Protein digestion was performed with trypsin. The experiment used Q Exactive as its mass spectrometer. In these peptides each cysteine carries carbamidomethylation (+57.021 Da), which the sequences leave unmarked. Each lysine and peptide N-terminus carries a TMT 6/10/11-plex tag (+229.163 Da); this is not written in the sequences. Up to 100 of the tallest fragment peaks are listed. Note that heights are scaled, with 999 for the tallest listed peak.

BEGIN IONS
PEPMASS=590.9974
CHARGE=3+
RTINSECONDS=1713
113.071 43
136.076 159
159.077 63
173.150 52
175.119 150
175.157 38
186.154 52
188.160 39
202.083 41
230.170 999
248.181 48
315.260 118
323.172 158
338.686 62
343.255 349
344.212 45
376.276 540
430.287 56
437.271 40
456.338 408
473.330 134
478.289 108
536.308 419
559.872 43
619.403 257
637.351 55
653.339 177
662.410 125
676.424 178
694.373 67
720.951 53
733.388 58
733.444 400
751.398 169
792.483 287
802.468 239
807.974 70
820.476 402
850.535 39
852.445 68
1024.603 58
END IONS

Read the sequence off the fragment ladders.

Given a precursor m/z of 590.9974 and a charge of 3+, the neutral mass equals 1769.970 Da.

y ladder (C-terminus first), start = water + proton (19.018):
y1 376.276: +357.258 = K(+229.16)
y2 536.308: +160.032 = C(+57.02)
y3 637.351: +101.043 = T
y4 694.373: +57.022 = G
y5 751.398: +57.025 = G
y6 852.445: +101.047 = T
MH+ - last y ion: 918.53 = a gap (residues unknown)

b ladder, read from the N-terminal end, beginning with a proton (1.007):
b1 343.255: +342.248 = L/I with the terminal +229.16
b2 456.338: +113.083 = L/I
b3 619.403: +163.065 = Y
b4 676.424: +57.021 = G
b5 733.444: +57.020 = G
b6 820.476: +87.032 = S

Joining the ladders at b 820.476 and y 852.445: 99.06 = V

With a calculated mass of 1769.975 Da, IIYGGSVTGGTCK is the matched peptide. The masses do not tell L from I, so that choice is not read from the ladders.

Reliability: near certain, 99%
Fragment annotation:
136.076  imm(Y)
159.077  internal TG
202.083  internal GGS
230.170  cleaved tag
315.260  a_1
338.686  y_4-18^2
343.255  b_1
376.276  y_1
456.338  b_2
536.308  y_2
619.403  b_3
637.351  y_3
676.424  b_4
694.373  y_4
733.388  y_5-18
733.444  b_5
751.398  y_5
792.483  a_6
802.468  b_6-18
820.476  b_6
852.445  y_6